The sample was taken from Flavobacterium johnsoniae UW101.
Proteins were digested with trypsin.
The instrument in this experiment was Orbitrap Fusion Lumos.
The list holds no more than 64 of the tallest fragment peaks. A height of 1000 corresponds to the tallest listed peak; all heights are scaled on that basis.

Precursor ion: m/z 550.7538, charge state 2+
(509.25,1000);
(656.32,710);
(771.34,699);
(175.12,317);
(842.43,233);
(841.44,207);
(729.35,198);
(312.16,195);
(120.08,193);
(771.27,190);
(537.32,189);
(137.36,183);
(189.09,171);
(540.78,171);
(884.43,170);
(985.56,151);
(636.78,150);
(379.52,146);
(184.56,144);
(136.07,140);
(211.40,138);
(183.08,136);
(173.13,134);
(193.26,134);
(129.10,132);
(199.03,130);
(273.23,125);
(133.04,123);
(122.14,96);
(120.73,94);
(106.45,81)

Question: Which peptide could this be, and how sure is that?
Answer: ESLDFGYNR (high)

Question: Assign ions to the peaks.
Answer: Imm-F 120.08, Imm-Y 136.07, y1 175.12, a2 189.09, b3-H2O 312.16, y4 509.25, y5 656.32, y6 771.34, y7 884.43

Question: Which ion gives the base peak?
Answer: The signal at m/z 509.25 is annotated y4: the last 4 residues (GYNR), charge 1+.

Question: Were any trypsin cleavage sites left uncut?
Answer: Missed cleavages: none.

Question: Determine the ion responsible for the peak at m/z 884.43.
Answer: The peak at m/z 884.43 belongs to y7, i.e. the last 7 residues (LDFGYNR), charge 1+.